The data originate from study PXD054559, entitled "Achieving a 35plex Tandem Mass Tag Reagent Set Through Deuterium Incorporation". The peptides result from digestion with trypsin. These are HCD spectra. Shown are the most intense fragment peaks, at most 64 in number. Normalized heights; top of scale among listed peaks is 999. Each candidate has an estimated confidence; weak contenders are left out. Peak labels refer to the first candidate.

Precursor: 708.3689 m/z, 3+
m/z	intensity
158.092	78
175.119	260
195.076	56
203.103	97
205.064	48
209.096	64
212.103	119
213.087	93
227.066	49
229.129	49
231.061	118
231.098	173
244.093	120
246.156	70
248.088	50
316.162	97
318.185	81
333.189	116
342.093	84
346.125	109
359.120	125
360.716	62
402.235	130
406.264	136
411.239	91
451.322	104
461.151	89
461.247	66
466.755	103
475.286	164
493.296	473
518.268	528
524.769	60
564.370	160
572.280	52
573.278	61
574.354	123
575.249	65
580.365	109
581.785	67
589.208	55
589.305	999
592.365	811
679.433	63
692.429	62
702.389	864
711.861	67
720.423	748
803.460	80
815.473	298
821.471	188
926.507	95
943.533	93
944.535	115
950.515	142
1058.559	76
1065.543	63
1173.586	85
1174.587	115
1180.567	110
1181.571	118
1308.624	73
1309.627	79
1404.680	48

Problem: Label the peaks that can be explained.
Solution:
ion	m/z
y1 +R	175.119
y2 +A	246.156
y3 +S	333.189
y4 +Q	461.247
y5 +G	518.268
y6 +A	589.305
y7 +I	702.389
y8 +L	815.473
y9 +Q	943.533
y10 +D	1058.559
y11 +D	1173.586
b1 +(tmtpro)-T	406.264
b2 +S	493.296
b3 +V	592.365
b4 +Q	720.423
b5 +T	821.471
b6 +E	950.515
b7 +D	1065.543
b8 +D	1180.567
b9 +Q	1308.624
y1-NH3	158.092
y2-NH3	229.129
y3-NH3	316.162
y6-NH3	572.280
y9-NH3	926.507
b2-H2O	475.286
b3-H2O	574.354
b5-H2O	803.460
b10-NH3	1404.680
a3	564.370
a4	692.429
int. TE-CO	203.103
int. TE-H2O	213.087
int. DD	231.061
int. TE	231.098
int. DQ	244.093
int. TED	346.125
int. DDQ	359.120
int. TEDD	461.151
y11 iso1	1174.587
b8 iso1	1181.571
b9 iso1	1309.627

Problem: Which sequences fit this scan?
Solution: (tmtpro)-TSVQTEDDQLIAGQSAR
Certainty: almost certain
Close rivals: none in contention